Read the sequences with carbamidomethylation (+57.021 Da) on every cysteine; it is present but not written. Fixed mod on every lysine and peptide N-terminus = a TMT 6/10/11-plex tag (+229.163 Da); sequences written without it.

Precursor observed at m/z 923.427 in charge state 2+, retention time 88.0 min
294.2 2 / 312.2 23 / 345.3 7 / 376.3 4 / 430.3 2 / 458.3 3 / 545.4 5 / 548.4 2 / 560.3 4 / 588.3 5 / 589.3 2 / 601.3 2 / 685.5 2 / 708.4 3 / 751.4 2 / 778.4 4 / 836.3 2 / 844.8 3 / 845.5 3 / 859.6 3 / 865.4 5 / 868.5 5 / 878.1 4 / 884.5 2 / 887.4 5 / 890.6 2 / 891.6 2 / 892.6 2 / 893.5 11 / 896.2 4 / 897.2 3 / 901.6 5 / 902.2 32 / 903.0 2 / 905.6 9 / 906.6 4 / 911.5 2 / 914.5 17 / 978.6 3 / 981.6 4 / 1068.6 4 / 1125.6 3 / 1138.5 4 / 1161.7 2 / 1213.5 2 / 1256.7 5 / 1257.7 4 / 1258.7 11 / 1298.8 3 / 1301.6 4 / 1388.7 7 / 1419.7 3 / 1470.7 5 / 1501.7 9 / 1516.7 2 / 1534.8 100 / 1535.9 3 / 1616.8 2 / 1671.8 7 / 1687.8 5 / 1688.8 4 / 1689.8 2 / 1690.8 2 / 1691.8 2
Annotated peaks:
mz,ion
312.2,y2+ +HR
778.4,y6+
865.4,y7+ +S
978.6,y8+ +L
1138.5,y9+ +C
1301.6,y10+ +Y
1388.7,y11+ +S
1501.7,y12+ +L
751.4,y12++
345.3,b1+ +D
458.3,b2+ +L
545.4,b3+ +S
708.4,b4+ +Y
868.5,b5+ +C
981.6,b6+ +L
1068.6,b7+ +S
1125.6,b8+ +G
1256.7,b9+ +M
1419.7,b10+ +Y
1534.8,b11+ +D
1671.8,b12+ +H
294.2,y2-H2O+
1516.7,b11-H2O+
430.3,a2+
914.5,p-H2O++
1257.7,b9+ iso1
1535.9,b11+ iso1
Top candidate: DLSYCLSGMYDHR
Probability correct: 0.99
Modifications: only the fixed ones
Molecular formula: C76[13C]4H121N20[15N]O25S2
Calculated mass: 1844.8388 Da
Matched intensity: 60%
Cleavages seen: 12 of 12
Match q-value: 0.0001
Stretches of unproven order: none

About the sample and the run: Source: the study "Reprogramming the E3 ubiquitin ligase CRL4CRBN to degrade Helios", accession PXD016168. Organism of origin: Homo sapiens. The sample: run type: fraction series; strain: Jurkat; material: cells; health: T-cell acute lymphoblastic leukemia cell line; time: 4 hours; tmt channels: vehicle (DMSO) x3, ALV1 1 µM, ALV2 1 µM; fraction: 12. Proteins were subjected to digestion with trypsin. Acquired on Orbitrap Fusion Lumos with CID. Low-resolution MS/MS; allow 0.5 m/z on fragment masses.